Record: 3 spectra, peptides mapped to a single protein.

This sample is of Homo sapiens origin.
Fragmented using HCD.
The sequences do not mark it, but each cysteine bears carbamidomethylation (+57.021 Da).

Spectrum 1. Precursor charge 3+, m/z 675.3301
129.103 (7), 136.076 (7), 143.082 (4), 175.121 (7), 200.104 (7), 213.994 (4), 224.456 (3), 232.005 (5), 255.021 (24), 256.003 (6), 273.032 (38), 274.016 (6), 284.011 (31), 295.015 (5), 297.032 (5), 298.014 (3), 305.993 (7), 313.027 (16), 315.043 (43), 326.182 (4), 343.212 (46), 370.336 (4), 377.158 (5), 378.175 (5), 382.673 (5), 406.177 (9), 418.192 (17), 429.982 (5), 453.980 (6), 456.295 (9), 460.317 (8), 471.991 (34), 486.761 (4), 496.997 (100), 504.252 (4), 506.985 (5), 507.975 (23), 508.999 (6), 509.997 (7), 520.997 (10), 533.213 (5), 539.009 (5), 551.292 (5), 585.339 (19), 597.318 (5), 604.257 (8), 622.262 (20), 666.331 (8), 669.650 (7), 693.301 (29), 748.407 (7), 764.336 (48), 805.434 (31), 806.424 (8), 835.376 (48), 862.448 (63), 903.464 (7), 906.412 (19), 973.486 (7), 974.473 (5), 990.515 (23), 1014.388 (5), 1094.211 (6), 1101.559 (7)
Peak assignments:
y1 +R: 175.121
y3 +PA: 343.212
y4 +I: 456.295
y5 +E: 585.339
y6 +Y: 748.407
y7 +G: 805.434
y8 +G: 862.448
y9 +Q: 990.515
b3 +(pyro)-QQH: 377.158
b6 +SSA: 622.262
b7 +A: 693.301
b8 +A: 764.336
b8++: 382.673
b9 +A: 835.376
b9++: 418.192
b10 +A: 906.412
y3-NH3: 326.182
y9-NH3: 973.486
b5-H2O: 533.213
b6-H2O: 604.257
precursor-NH3+++: 669.650
internal-AA: 143.082
internal-AQ: 200.104
internal-QGGY: 406.177
imm(Y): 136.076
Candidates, best first:
1) (pyro)-QQHSSAAAAAQQGGYEIPAR [99%]

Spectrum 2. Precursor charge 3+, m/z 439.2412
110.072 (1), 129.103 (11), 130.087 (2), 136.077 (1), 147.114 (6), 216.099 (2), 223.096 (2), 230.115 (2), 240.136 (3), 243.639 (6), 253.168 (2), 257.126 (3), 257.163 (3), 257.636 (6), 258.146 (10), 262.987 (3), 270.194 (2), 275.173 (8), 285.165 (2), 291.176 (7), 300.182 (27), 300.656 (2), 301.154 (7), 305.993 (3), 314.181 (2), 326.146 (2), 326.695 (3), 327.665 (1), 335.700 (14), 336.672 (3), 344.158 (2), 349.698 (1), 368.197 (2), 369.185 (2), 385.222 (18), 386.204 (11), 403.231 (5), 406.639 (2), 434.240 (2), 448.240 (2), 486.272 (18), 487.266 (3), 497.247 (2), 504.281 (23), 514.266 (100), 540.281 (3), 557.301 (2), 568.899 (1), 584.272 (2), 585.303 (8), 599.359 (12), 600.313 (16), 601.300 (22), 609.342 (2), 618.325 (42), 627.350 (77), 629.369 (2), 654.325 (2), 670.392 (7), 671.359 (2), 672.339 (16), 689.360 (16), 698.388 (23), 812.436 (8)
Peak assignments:
y1 +K: 147.114
y2 +Q: 275.173
y3 +Q: 403.231
y4 +T: 504.281
y5 +N: 618.325
y6 +A: 689.360
b2 +LR: 270.194
b3 +D: 385.222
b4 +E: 514.266
b4++: 257.636
b5 +L: 627.350
b5++: 314.181
b6 +A: 698.388
b6++: 349.698
b7 +N: 812.436
b10++ +TQQ: 585.303
y1-H2O: 129.103
y1-NH3: 130.087
y2-H2O: 257.163
y2-NH3: 258.146
y3-NH3: 386.204
y4-H2O: 486.272
y4-H2O++: 243.639
y5-H2O: 600.313
y5-NH3: 601.300
y5-NH3++: 301.154
y6-NH3: 672.339
y6-NH3++: 336.672
b2-NH3: 253.168
b3-NH3: 368.197
b5-H2O: 609.342
b8-H2O++: 448.240
a5: 599.359
a6: 670.392
internal-NT: 216.099
internal-TQ: 230.115
internal-QQ: 257.126
internal-NTQ-H2O: 326.146
internal-NTQ: 344.158
Candidates, best first:
1) LRDELANTQQK [99%]

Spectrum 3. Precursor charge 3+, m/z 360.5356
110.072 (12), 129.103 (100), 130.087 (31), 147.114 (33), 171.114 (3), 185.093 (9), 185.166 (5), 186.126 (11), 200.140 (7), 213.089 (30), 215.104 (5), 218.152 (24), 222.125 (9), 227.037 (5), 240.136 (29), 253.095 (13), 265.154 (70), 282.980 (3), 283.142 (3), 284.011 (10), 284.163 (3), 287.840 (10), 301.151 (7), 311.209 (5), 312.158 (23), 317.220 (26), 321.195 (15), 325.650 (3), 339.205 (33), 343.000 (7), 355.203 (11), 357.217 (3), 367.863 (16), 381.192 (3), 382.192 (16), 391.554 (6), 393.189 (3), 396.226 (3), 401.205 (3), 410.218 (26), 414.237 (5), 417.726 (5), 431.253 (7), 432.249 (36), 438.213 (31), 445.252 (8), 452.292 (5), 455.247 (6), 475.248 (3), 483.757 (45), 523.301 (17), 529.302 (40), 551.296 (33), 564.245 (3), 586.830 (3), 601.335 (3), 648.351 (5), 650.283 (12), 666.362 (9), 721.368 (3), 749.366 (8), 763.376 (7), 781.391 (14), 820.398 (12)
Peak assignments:
y1 +K: 147.114
y2 +A: 218.152
y3 +V: 317.220
y4 +D: 432.249
y5 +P: 529.302
y5++: 265.154
y6 +H: 666.362
y7 +D: 781.391
y8++ +K: 455.247
y9++ +G: 483.757
b2 +LG: 171.114
b4 +KD: 414.237
b5 +H: 551.296
b6 +P: 648.351
b7 +D: 763.376
b7++: 382.192
y1-H2O: 129.103
y1-NH3: 130.087
y2-H2O: 200.140
y9-NH3++: 475.248
b4-H2O: 396.226
a5: 523.301
internal-PD-CO: 185.093
internal-GK: 186.126
internal-PD: 213.089
internal-DV: 215.104
internal-DH: 253.095
internal-GKD: 301.151
internal-PDV: 312.158
internal-KDH: 381.192
internal-GKDH: 438.213
imm(H): 110.072
Candidates, best first:
1) LGKDHPDVAK [99%]

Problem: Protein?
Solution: Kinesin light chain 1 (KLC1, Q07866).

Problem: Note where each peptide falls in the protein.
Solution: LRDELANTQQK (120-130), QQHSSAAAAAQQGGYEIPAR (193-212), LGKDHPDVAK (331-340).

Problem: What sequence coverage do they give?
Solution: 41 of 573 residues (7%).